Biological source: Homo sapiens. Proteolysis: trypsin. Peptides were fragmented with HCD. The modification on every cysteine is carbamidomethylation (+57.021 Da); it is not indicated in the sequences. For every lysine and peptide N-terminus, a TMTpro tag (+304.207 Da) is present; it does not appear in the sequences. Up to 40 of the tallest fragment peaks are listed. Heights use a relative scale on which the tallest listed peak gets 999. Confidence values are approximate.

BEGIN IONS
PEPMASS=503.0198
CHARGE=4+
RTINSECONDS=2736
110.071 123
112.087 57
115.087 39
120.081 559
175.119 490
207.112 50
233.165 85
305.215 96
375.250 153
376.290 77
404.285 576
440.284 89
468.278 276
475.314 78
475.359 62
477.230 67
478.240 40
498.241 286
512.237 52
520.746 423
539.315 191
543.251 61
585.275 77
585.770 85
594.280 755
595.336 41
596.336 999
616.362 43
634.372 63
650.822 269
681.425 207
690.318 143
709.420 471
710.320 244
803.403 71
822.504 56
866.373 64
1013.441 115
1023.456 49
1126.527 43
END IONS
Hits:
1) YAGLLFSSRPDAHDR (confidence 99%)
Matched intensity: 77%; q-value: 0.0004; Source protein: DNA polymerase delta catalytic subunit (POLD1, P28340); Neutral mass: 2008.050 Da; Order taken from the database: S8-R9, P10-D11, A12-D14
Fragment assignments: 596.336 [b3]; 594.280 [y10(2+)]; 120.081 [imm. F]; 175.119 [y1]; 709.420 [b4]; 520.746 [y9(2+)]; 498.241 [y4]; 468.278 [b1]; 650.822 [y11(2+)]; 710.320 [y6]; 681.425 [a4]; 539.315 [b2]; 110.071 [imm. H]; 305.215 [intact tag]; 440.284 [a1]; 585.770 [y10-NH3(2+)]; 585.275 [y10-H2O(2+)]; 477.230 [y8(2+)]; 112.087 [imm. R-NH3]; 822.504 [b5]; 512.237 [y9-NH3(2+)]; 1023.456 [y9-NH3]; 478.240 [int. FSSR]